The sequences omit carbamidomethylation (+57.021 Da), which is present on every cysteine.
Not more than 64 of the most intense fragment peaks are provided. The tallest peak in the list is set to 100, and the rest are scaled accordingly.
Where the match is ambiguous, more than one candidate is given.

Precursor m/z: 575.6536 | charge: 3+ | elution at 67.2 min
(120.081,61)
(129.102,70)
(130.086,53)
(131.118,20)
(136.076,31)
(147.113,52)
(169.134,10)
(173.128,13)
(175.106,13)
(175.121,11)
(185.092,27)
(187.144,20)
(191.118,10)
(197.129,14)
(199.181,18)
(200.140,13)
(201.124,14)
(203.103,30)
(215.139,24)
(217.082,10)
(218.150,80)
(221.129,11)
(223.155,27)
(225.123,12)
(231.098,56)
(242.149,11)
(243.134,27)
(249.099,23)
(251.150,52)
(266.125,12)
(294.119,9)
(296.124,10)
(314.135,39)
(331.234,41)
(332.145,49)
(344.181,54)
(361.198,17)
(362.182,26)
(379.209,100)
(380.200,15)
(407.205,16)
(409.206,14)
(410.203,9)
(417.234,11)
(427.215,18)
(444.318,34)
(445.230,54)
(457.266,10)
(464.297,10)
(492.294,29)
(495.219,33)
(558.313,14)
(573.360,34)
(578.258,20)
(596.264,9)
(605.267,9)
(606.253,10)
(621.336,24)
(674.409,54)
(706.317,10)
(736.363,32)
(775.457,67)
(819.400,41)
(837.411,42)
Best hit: LQHLEDTLTTELIAK
Reliability: almost certain
Modifications: none | Chemical formula: C76H129N19O26 | Theoretical neutral mass: 1723.9356 Da | Intensity explained: 80% | Cleavages seen: 13 of 14 | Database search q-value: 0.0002 | Measured neutral mass: 1723.939 Da
Fragment ions:
ion	m/z
b3	379.209
y2	218.150
y1-H2O	129.102
y7	775.457
internal TE	231.098
internal LTTE	445.230
internal TEL	344.181
y6	674.409
y1-NH3	130.086
y1	147.113
internal HL	251.150
internal TTE	332.145
b7	837.411
b7-H2O	819.400
y3	331.234
internal TTE-H2O	314.135
y5	573.360
y4	444.318
internal HLED	495.219
b6	736.363
internal TT	203.103
b4	492.294
internal HL-CO	223.155
internal TT-H2O	185.092
internal LE	243.134
b3-NH3	362.182
internal TL	215.139
b5	621.336
internal TL-CO	187.144
b3-H2O	361.198
internal TL-H2O	197.129
y2-NH3	201.124
y2-H2O	200.140
internal TT-CO	175.106
b2-NH3	225.123
internal QH	266.125
b2	242.149
internal TLTT	417.234
internal DT	217.082
internal TELI	457.266
a4	464.297
b7-H2O++	410.203

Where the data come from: Protease for the digest: trypsin. Spectrometer: Q Exactive.